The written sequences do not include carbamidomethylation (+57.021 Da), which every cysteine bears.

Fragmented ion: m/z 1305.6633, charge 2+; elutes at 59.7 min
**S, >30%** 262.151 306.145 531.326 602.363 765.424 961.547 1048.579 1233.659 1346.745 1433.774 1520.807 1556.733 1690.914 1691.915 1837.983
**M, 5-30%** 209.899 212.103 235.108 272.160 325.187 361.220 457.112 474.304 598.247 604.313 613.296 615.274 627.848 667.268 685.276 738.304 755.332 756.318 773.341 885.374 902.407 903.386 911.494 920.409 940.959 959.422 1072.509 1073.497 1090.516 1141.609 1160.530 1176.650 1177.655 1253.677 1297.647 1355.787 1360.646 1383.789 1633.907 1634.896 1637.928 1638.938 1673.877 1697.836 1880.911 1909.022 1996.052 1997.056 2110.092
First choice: TGIDNNSAFGLSSLGQSPVYAGLVSR
How sure: 0.99
Elemental formula: C113H180N32O39
Precursor error: +1.3 ppm
Cleavages seen: 18 of 25
Protein match: Exopolysaccharide export protein (epsB, P72877)
Neutral mass: 2609.312 Da
Residues the ladder does not order: T1-I3, D4-N5, G10-L11, G15-Q16, P18-V19, S25-R26
Labelled peaks:
mz,ion
262.15,y2
361.22,y3
474.30,y4
531.33,y5
602.36,y6
765.42,y7
961.55,y9
1048.58,y10
1233.66,y12
1346.75,y13
1433.77,y14
1520.81,y15
1690.91,y17
1837.98,y18
1909.02,y19
1996.05,y20
2110.09,y21
272.16,b3
615.27,b6
773.34,b8
920.41,b9
1090.52,b11
1673.88,y17-NH3
598.25,b6-NH3
685.28,b7-NH3
755.33,b8-H2O
756.32,b8-NH3
902.41,b9-H2O
903.39,b9-NH3
959.42,b10-H2O
1072.51,b11-H2O
1073.50,b11-NH3
1160.53,b12-NH3
1360.65,b14-NH3
235.11,internal YA
306.15,internal SAF
1691.92,y17 M+1
1997.06,y20 M+1

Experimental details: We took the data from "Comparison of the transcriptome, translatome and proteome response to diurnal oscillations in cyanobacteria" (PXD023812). Origin (species): Synechocystis sp. PCC 6803 substr. GT-I. Sample conditions: strain: PCC 6803 substrain GT-I; material: cells; medium: BG-11; setting: turbidostat photobioreactor, artificial day-night light regime, 7% CO2. Protein cleavage by trypsin. Fragment spectra were generated by HCD and measured on Q Exactive HF.